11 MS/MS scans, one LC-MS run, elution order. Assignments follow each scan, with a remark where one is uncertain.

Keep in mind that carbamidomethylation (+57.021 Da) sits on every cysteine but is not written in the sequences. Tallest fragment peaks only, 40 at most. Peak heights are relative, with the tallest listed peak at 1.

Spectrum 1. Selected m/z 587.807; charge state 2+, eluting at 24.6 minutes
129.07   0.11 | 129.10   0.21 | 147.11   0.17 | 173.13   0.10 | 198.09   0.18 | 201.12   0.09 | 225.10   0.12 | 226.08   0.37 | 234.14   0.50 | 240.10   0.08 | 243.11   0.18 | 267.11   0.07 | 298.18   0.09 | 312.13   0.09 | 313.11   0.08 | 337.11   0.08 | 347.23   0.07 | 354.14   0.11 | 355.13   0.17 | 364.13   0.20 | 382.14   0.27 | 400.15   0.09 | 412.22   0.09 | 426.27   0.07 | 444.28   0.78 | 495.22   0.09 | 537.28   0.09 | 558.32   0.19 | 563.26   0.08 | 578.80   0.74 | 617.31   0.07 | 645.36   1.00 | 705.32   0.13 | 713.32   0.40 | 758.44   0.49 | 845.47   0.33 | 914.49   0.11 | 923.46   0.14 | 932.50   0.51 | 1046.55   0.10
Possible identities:
  QNSSLSNPLSK | 99%
Ion assignments: 129.10 -> y(1)-18; 147.11 -> y(1); 173.13 -> SL-28 internal; 201.12 -> SL internal; 225.10 -> b(2)-18; 226.08 -> b(2)-17; 234.14 -> y(2); 243.11 -> b(2); 298.18 -> PLS internal; 312.13 -> b(3)-18; 313.11 -> b(3)-17; 347.23 -> y(3); 400.15 -> b(4)-17; 412.22 -> LSNP internal; 426.27 -> y(4)-18; 444.28 -> y(4); 558.32 -> y(5); 578.80 -> parent-18^2; 645.36 -> y(6); 713.32 -> b(7)-18; 758.44 -> y(7); 845.47 -> y(8); 914.49 -> y(9)-18; 923.46 -> b(9)-18; 932.50 -> y(9); 1046.55 -> y(10)

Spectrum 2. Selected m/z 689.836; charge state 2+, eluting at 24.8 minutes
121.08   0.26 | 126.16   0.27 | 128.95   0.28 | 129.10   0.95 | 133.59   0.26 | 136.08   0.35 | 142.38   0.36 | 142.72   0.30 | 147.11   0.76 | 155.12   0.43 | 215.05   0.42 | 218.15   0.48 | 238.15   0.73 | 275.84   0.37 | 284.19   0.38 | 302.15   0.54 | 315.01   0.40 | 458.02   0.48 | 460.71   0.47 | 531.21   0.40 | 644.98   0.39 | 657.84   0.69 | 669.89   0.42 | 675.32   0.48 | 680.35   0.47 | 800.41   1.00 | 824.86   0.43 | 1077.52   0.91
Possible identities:
  (ac)-MKYNPNEIEAK | 80%
  MK(ac)YNPNEIEAK | 5%
Positional isomers that this scan does not fully resolve.
Ion assignments (top candidate): 129.10 -> y(1)-18; 136.08 -> immonium Y; 147.11 -> y(1); 218.15 -> y(2); 302.15 -> b(2); 800.41 -> y(7); 1077.52 -> y(9)

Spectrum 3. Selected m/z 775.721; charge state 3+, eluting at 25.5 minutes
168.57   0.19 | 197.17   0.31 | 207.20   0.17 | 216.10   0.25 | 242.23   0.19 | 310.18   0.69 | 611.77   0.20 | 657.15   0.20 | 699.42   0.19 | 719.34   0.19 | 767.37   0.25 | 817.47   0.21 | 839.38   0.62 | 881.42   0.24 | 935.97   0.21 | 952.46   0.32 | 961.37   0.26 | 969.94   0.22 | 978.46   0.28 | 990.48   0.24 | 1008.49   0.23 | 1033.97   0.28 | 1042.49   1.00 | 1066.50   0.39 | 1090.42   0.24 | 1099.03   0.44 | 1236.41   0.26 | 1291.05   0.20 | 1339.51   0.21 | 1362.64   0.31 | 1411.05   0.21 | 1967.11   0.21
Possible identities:
  KIGATINHETGHNLGLDDEYK | 90%
Ion assignments: 310.18 -> y(2); 817.47 -> b(8)-18; 839.38 -> y(7); 952.46 -> y(8); 969.94 -> y(17)-17^2; 978.46 -> y(17)^2; 1008.49 -> b(19)^2; 1033.97 -> y(19)-17^2; 1042.49 -> y(19)^2; 1066.50 -> y(9); 1099.03 -> y(20)^2

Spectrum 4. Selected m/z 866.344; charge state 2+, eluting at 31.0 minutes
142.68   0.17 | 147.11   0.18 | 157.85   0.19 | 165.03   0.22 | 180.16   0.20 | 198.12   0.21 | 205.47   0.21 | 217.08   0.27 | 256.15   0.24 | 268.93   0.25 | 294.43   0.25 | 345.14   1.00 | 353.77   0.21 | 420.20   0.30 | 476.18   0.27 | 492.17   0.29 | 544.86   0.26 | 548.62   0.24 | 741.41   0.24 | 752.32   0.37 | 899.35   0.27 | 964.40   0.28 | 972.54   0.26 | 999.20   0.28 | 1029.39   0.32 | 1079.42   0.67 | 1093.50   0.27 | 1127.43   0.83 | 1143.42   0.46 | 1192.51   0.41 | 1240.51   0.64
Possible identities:
  TDQM(ox)LDEMCATMGGR | 50%
  TDQMLDEM(ox)CATMGGR | 40%
Positional isomers that this scan does not fully resolve.
Ion assignments (top candidate): 217.08 -> b(2); 345.14 -> b(3); 420.20 -> y(4); 492.17 -> b(4); 752.32 -> y(7); 1127.43 -> y(10); 1240.51 -> y(11)

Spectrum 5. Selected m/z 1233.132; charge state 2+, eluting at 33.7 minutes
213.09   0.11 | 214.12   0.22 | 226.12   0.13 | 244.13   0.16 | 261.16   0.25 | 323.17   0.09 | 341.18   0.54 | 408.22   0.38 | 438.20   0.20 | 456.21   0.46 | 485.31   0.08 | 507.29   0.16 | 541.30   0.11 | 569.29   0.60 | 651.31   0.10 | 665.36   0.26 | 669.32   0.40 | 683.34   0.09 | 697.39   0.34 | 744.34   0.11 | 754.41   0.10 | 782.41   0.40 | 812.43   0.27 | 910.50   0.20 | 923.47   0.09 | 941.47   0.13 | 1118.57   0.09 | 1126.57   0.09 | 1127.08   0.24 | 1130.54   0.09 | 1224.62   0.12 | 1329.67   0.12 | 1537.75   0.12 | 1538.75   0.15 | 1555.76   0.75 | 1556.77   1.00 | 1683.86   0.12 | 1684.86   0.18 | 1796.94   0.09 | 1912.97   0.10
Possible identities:
  VNPDKDLKPESSTLEFGTVFNK | 99%
Ion assignments: 213.09 -> PD internal; 214.12 -> b(2); 244.13 -> y(2)-17; 261.16 -> y(2); 341.18 -> PDK internal; 408.22 -> y(3); 456.21 -> PDKD internal; 485.31 -> KDLK internal; 507.29 -> y(4); 569.29 -> PDKDL internal; 651.31 -> b(6)-18; 665.36 -> y(6); 669.32 -> b(6); 697.39 -> PDKDLK internal; 754.41 -> a(7); 782.41 -> b(7); 812.43 -> y(7); 910.50 -> b(8); 923.47 -> y(8)-18; 941.47 -> y(8); 1126.57 -> y(20)^2; 1224.62 -> parent-17^2; 1329.67 -> y(12); 1537.75 -> y(14)-18; 1538.75 -> y(14)-17; 1555.76 -> y(14); 1556.77 -> y(14) 13C; 1683.86 -> y(15); 1684.86 -> y(15) 13C; 1796.94 -> y(16)

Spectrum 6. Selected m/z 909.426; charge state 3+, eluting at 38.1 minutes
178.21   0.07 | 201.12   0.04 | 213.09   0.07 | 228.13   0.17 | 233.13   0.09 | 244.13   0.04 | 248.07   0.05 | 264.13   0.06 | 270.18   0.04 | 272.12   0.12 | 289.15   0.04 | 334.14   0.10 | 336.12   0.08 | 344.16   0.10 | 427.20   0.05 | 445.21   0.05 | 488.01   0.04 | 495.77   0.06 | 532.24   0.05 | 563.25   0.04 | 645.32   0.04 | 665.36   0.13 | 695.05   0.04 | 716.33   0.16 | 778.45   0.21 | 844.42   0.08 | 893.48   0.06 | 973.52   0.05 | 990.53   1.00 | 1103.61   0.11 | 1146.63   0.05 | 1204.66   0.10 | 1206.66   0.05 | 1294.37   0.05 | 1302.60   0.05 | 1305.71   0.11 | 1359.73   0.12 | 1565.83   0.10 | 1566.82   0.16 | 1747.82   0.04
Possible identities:
  GDVQYSTYCSPYTTIPDINFEKK | 90%
Ion assignments: 213.09 -> PD internal; 228.13 -> VQ internal; 244.13 -> a(3); 248.07 -> CS internal; 272.12 -> b(3); 495.77 -> y(8)^2; 563.25 -> b(5); 665.36 -> y(5); 716.33 -> PDINFE internal; 778.45 -> y(6); 893.48 -> y(7); 990.53 -> y(8); 1103.61 -> y(9); 1204.66 -> y(10); 1305.71 -> y(11); 1565.83 -> y(13); 1566.82 -> y(13) 13C

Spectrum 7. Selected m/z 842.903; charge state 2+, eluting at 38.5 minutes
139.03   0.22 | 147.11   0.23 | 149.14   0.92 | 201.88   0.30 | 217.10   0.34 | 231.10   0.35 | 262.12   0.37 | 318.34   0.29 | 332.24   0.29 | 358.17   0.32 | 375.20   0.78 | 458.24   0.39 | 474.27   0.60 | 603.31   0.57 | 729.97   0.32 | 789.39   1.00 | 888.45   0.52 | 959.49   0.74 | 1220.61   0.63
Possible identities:
  FSTEGGFAVWEVNNK | 99%
Ion assignments: 147.11 -> y(1); 217.10 -> b(2)-18; 231.10 -> TE internal; 262.12 -> GGF internal; 358.17 -> y(3)-17; 375.20 -> y(3); 474.27 -> y(4); 603.31 -> y(5); 789.39 -> y(6); 888.45 -> y(7); 959.49 -> y(8); 1220.61 -> y(11)

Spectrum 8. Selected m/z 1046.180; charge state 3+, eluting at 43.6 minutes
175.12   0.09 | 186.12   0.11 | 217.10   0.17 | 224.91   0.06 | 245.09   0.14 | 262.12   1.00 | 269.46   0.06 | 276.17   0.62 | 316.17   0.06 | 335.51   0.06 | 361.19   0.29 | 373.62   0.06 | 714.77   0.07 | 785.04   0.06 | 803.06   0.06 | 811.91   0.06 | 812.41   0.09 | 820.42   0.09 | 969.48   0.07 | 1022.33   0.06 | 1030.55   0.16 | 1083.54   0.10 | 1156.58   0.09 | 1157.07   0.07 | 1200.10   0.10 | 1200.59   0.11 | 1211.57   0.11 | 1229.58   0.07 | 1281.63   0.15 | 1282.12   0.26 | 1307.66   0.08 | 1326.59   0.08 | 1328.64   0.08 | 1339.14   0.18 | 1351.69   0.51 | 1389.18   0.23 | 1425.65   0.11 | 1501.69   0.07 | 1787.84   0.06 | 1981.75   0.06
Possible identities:
  FNVVDYSFVETVNRDGYTPILTTNDTR | 90%
Ion assignments: 175.12 -> y(1); 245.09 -> b(2)-17; 262.12 -> b(2); 276.17 -> y(2); 361.19 -> b(3); 811.91 -> y(14)^2; 812.41 -> y(14)^2 13C; 820.42 -> y(7); 1030.55 -> y(9); 1156.58 -> y(20)^2; 1200.10 -> y(21)^2; 1281.63 -> y(22)^2; 1282.12 -> y(22)^2 13C; 1339.14 -> y(23)^2; 1351.69 -> y(12)

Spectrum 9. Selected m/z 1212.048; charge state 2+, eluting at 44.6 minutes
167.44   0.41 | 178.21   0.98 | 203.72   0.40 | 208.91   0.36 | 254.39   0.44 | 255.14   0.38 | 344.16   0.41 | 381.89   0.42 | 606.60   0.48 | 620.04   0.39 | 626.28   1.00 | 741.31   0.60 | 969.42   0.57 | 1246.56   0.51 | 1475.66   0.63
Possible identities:
  SANADFLTQTEYLIDDSNDYK | 90%
Ion assignments: 344.16 -> b(4); 626.28 -> y(5); 741.31 -> y(6); 969.42 -> y(8); 1475.66 -> y(12)

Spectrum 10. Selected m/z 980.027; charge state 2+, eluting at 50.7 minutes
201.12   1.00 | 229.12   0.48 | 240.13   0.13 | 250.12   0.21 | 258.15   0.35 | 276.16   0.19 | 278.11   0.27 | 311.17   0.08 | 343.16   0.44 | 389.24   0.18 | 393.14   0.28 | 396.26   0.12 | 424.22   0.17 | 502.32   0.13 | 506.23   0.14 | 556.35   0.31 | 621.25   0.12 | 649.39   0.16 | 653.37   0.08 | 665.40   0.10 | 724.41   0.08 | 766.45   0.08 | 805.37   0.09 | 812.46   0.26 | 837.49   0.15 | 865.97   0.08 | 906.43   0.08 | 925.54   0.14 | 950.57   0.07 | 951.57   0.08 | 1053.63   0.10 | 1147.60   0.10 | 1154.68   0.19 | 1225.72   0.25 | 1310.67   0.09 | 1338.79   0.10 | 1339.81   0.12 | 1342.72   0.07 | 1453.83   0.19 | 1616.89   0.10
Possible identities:
  DINYDLATKLYFLLEK | 99%
Ion assignments: 201.12 -> a(2); 229.12 -> b(2); 250.12 -> NY-28 internal; 258.15 -> y(2)-18; 276.16 -> y(2); 278.11 -> NY internal; 343.16 -> b(3); 389.24 -> y(3); 393.14 -> NYD internal; 424.22 -> LYF internal; 502.32 -> y(4); 506.23 -> b(4); 621.25 -> b(5); 649.39 -> y(5); 805.37 -> b(7); 812.46 -> y(6); 865.97 -> y(14)^2; 906.43 -> b(8); 925.54 -> y(7); 1053.63 -> y(8); 1147.60 -> b(10); 1154.68 -> y(9); 1225.72 -> y(10); 1310.67 -> b(11); 1338.79 -> y(11); 1453.83 -> y(12); 1616.89 -> y(13)

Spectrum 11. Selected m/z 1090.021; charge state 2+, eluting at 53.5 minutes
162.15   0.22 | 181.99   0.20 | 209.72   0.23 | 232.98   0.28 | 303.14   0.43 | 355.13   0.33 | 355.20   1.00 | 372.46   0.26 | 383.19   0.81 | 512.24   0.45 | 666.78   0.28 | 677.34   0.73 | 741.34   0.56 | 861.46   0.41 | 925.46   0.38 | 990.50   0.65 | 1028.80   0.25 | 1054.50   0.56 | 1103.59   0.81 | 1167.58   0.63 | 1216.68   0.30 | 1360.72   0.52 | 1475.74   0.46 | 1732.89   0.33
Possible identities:
  (pyro)-QSAIEQDGSIIEALSNAM(ox)FR | 90%
Ion assignments: 355.20 -> a(4); 383.19 -> b(4); 512.24 -> b(5); 677.34 -> y(6)-64; 741.34 -> y(6); 861.46 -> y(8)-64; 925.46 -> y(8); 990.50 -> y(9)-64; 1054.50 -> y(9); 1103.59 -> y(10)-64; 1167.58 -> y(10); 1216.68 -> y(11)-64; 1360.72 -> y(13)-64; 1475.74 -> y(14)-64

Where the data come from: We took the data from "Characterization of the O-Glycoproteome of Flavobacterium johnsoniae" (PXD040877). This sample is of Flavobacterium johnsoniae UW101 origin. Sample conditions: strain: UW101; extract: SDS-PAGE gel bands, trypsin digest. Protease used: trypsin. Instrument | Orbitrap Fusion Lumos.